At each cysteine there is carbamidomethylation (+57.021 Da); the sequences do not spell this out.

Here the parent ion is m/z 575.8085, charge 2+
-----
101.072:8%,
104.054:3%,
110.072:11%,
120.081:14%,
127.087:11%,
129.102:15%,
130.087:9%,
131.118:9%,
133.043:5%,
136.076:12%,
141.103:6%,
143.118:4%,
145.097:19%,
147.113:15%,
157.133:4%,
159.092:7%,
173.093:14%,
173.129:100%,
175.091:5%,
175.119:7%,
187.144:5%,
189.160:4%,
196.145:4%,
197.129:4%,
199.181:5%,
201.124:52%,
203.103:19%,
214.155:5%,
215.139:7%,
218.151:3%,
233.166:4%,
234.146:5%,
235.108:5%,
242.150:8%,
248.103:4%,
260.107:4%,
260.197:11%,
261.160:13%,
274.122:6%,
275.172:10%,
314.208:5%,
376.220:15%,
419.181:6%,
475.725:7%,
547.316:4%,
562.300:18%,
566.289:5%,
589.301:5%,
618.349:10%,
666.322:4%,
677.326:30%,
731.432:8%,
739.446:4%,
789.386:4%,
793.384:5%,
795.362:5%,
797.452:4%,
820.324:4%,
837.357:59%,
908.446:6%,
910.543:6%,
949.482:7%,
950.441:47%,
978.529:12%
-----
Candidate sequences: {"TAGW[+3.9949]LAAELSK": 0.40}
Ions assigned:
- 129.10: y1-H2O
- 130.09: y1-NH3
- 145.10: a2
- 147.11: y1
- 159.09: immonium W
- 173.09: b2
- 234.15: y2
- 547.32: y5
- 618.35: y6
- 731.43: y7
- 978.53: y9

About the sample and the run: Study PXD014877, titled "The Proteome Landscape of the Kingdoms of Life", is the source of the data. Sample details: organism: Gallus gallus; fraction: high-pH fraction 7. The peptides result from digestion with trypsin. Setup: Q Exactive, HCD.